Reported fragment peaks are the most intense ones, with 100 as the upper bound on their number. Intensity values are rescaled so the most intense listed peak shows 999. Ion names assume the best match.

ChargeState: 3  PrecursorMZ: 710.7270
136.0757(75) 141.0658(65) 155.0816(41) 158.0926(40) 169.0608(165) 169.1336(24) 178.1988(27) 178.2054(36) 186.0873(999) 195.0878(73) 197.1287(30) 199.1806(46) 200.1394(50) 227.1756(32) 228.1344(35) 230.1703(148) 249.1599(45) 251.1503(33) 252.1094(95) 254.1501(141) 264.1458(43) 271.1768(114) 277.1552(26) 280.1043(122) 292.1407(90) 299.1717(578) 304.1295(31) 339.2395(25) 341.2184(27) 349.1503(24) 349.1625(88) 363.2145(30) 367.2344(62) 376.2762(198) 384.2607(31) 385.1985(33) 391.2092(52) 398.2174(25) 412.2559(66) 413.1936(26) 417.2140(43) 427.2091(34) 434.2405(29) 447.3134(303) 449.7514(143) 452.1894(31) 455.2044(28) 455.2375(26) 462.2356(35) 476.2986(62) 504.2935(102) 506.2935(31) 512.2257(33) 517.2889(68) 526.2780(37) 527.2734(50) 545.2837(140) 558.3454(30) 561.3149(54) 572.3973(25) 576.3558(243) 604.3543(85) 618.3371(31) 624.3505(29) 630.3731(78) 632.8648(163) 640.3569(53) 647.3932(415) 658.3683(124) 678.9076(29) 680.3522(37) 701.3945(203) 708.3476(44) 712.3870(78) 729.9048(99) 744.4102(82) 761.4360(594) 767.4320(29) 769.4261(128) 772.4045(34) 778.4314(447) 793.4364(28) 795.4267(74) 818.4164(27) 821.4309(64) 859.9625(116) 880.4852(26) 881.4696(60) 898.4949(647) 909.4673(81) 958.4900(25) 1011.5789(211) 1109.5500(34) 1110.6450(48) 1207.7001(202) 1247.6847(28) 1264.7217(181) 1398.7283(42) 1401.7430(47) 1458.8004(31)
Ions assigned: 376.28 -> y1, 447.31 -> y2, 576.36 -> y3, 647.39 -> y4, 761.44 -> y5, 898.49 -> y6, 449.75 -> y6^2, 1011.58 -> y7, 506.29 -> y7^2, 1110.65 -> y8, 1207.70 -> y9, 604.35 -> y9^2, 1264.72 -> y10, 632.86 -> y10^2, 701.39 -> y11^2, 1458.80 -> y12, 729.90 -> y12^2, 778.43 -> y13^2, 859.96 -> y14^2, 186.09 -> b2, 299.17 -> b3, 412.26 -> b4, 462.24 -> b9^2, 558.35 -> y3-H2O, 744.41 -> y5-NH3, 880.49 -> y6-H2O, 881.47 -> y6-NH3, 1247.68 -> y10-NH3, 624.35 -> y10-NH3^2, 769.43 -> y13-H2O^2, 169.06 -> b2-NH3, 158.09 -> a2, 271.18 -> a3, 384.26 -> a4, 155.08 -> internal-PG, 169.13 -> internal-PV-CO, 195.09 -> internal-GH, 197.13 -> internal-PV, 199.18 -> internal-II-CO, 200.14 -> internal-NI-CO, 227.18 -> internal-II, 228.13 -> internal-NI, 249.16 -> internal-IY-CO, 251.15 -> internal-IH, 252.11 -> internal-HN, 254.15 -> internal-GPV, 277.16 -> internal-IY, 292.14 -> internal-PGH, 341.22 -> internal-NII, 349.16 -> internal-PGHG, 367.23 -> internal-GPVI, 391.21 -> internal-HGPV, 452.19 -> internal-HNAE, 455.20 -> internal-YPGH, 545.28 -> internal-PGHGPV, 561.31 -> internal-PVIHN, 136.08 -> imm(Y), 230.17 -> cleaved tag
Peptide call: ANIIYPGHGPVIHNAEAK[+229.1629]
Reliability: 0.99
Alternative assignments: none
PTMs: a TMT 6/10/11-plex tag on K18
Chemical formula: C94[13C]4H153N26[15N]O26
Calculated mass: 2129.1585 Da
Mass error: +0.3 ppm
Explained intensity: 81%
Bond coverage: 16 of 17
Source protein: Endoribonuclease LACTB2 (Lactb2, Q99KR3)
Organism: Mus musculus
Order taken from the database: A1-N2

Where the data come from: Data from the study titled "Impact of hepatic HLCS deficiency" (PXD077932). Sample organism: Mus musculus. Experimental condition: run type: fraction series; material: liver; genotype: Hlcs floxed; time: 24 h fasted; tmt mix: eGFP-injected control and iCre-injected Hlcs liver knockout; fraction: 16. Protein cleavage by trypsin. Mass spectrometer Orbitrap Fusion Lumos, fragmentation HCD.